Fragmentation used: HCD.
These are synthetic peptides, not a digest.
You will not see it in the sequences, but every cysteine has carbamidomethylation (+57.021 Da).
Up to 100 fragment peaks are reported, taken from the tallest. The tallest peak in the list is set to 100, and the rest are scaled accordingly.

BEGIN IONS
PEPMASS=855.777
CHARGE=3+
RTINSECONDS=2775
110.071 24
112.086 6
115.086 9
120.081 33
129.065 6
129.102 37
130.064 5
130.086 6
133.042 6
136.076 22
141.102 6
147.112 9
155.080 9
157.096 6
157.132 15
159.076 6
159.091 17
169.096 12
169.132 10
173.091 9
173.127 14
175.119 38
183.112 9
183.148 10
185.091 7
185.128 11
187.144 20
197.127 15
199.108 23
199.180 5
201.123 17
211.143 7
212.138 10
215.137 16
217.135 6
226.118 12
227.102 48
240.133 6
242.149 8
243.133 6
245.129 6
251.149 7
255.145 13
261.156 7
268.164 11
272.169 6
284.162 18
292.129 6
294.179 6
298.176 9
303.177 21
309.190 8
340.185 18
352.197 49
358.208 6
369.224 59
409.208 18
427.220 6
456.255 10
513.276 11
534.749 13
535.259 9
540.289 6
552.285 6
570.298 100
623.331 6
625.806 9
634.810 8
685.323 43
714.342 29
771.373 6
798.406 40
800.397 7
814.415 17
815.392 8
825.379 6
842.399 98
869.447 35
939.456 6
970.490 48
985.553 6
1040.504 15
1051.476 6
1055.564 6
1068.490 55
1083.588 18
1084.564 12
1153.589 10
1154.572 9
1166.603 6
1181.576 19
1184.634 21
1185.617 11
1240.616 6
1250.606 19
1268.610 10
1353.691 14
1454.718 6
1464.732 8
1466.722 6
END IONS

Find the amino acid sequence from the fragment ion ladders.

The precursor at m/z 855.777, charge 3+, has a neutral mass of 2564.309 Da.

y series read C-terminus first; origin at water plus a proton (19.018):
y1 175.119: +156.101 = R
y2 272.169: +97.050 = P
y3 369.224: +97.055 = P
y5 513.276: +144.052 = a gap (could be G + S, in either order)
y6 570.298: +57.022 = G
y7 685.323: +115.025 = D
y8 798.406: +113.083 = L/I
y9 869.447: +71.041 = A
y10 970.490: +101.043 = T
y11 1083.588: +113.098 = L/I
y12 1184.634: +101.046 = T
MH+ exceeds the last y ion by 1380.68, corresponding to residues not identified by this step

From a start of one proton (1.007), the b ions read from the N-terminal end:
b2 185.128: +184.121 = a gap (could be A + L/I, in either order)
b4 456.255: +271.127 = a gap (could be D + R, in either order)
b6 714.342: +258.087 = a gap consistent with E + E
b7 842.399: +128.057 = Q
b8 939.456: +97.057 = P
b9 1068.490: +129.034 = E
b10 1181.576: +113.086 = L/I
b11 1268.610: +87.034 = S

From b 1268.610, y 1184.634 and the neutral mass: 113.08 = L/I

Together the steps give <gap 184.121><gap 271.127><gap 258.087>QPELSLTLTALDG<gap 144.052>PPR, with each open stretch written as its mass. Each L may be isoleucine.

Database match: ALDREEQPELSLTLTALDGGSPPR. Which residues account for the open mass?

The gap of 184.121 is AL, calculated 184.121.
The gap of 271.127 is DR, calculated 271.128.
The gap of 258.087 is EE, calculated 258.085.
The gap of 144.052 is GS, calculated 144.053.
Total: 2564.308 Da calculated, 2564.309 Da from the precursor.

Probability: 0.99
Fragment ions: 175.119: y(1) | 272.169: y(2) | 369.224: y(3) | 513.276: y(5) | 570.298: y(6) | 685.323: y(7) | 798.406: y(8) | 869.447: y(9) | 970.490: y(10) | 1083.588: y(11) | 1184.634: y(12) | 185.128: b(2) | 456.255: b(4) | 714.342: b(6) | 842.399: b(7) | 939.456: b(8) | 1068.490: b(9) | 534.749: b(9)^2 | 1181.576: b(10) | 1268.610: b(11) | 634.810: b(11)^2 | 255.145: y(2)-17 | 352.197: y(3)-17 | 552.285: y(6)-18 | 1166.603: y(12)-18 | 825.379: b(7)-17 | 1051.476: b(9)-17 | 1250.606: b(11)-18 | 625.806: b(11)-18^2 | 1464.732: b(13)-18 | 157.132: a(2) | 1040.504: a(9) | 1153.589: a(10) | 1240.616: a(11) | 155.080: internal TA-18 | 157.096: internal SP-28 | 173.091: internal TA | 173.127: internal LS-28 | 183.112: internal LS-18 | 185.091: internal SP | 187.144: internal LT-28 | 197.127: internal LT-18 | 199.108: internal PE-28 | 201.123: internal LS | 215.137: internal LT | 226.118: internal QP | 227.102: internal PE | 243.133: internal EL | 340.185: internal PEL | 427.220: internal PELS | 112.086: immonium R-17